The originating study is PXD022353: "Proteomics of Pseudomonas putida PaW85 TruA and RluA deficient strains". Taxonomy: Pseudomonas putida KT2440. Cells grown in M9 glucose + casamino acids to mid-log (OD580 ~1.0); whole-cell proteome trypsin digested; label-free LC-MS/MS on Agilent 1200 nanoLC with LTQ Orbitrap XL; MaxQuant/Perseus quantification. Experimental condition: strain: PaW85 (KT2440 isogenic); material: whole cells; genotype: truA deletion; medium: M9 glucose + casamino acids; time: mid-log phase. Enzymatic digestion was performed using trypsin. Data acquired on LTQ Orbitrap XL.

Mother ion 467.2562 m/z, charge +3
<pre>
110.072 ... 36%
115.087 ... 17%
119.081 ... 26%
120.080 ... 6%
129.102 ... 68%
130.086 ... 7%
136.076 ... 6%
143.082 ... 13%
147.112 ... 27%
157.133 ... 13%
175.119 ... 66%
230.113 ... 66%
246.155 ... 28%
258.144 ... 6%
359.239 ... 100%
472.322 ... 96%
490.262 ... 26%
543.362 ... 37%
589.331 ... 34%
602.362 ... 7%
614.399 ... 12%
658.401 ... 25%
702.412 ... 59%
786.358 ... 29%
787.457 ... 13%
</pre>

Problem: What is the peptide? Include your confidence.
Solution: {"AAEKAEADAALIAR": "99%"}

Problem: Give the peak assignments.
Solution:
115.087	a2
143.082	b2
175.119	y1
246.155	y2
258.144	internal EK
359.239	y3
472.322	y4
543.362	y5
614.399	y6
786.358	b8

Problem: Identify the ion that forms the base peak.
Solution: The peak at m/z 359.239 is y3: the last 3 residues (IAR), charge 1+.

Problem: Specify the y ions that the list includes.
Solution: y1, y2, y3, y4, y5 and y6.